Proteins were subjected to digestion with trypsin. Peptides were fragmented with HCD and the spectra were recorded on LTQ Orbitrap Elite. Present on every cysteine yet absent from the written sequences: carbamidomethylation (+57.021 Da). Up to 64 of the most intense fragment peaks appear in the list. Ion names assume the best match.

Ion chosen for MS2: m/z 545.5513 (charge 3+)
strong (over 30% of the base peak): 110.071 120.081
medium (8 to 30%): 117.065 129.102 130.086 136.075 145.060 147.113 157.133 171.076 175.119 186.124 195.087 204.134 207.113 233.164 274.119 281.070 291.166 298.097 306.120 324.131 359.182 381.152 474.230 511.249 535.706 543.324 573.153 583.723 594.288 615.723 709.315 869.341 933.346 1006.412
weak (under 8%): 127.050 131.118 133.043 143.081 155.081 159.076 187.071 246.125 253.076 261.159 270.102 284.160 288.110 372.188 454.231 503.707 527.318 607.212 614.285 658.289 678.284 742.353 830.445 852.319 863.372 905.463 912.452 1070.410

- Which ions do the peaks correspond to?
  y1 at 147.113; y2 at 204.134; y3 at 291.166; y4 at 454.231; y5 at 511.249; y6 at 658.289; y8 at 933.346; y9 at 1070.410; y9++ at 535.706; y10++ at 615.723; b2 at 145.060; y1-H2O at 129.102; y1-NH3 at 130.086; y2-H2O at 186.124; y6-CH4SO at 594.288; y7-CH4SO at 709.315; y8-CH4SO at 869.341; y9-CH4SO at 1006.412; y9-CH4SO++ at 503.707; y10-CH4SO++ at 583.723; y10-NH3++ at 607.212; b2-H2O at 127.050; b3-H2O at 274.119; a2 at 117.065; int FI-CO at 233.164; int FI at 261.159; int CH-CO at 270.102; int CH at 298.097; int CHCD at 573.153; immonium H at 110.071; immonium F at 120.081; immonium C(cam) at 133.043; immonium Y at 136.075

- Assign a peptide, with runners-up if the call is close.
  * GSFICHCDM[Oxidation]GYSGK: 0.99

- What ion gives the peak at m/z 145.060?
  At m/z 145.060: b2, corresponding to the first 2 residues (GS), charge 1+.

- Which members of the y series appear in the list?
  y1, y2, y3, y4, y5, y6, y8, y9 and y10.

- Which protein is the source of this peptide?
  Fibrillin-1 (Fbn1, Q61554), residues 1303 to 1316.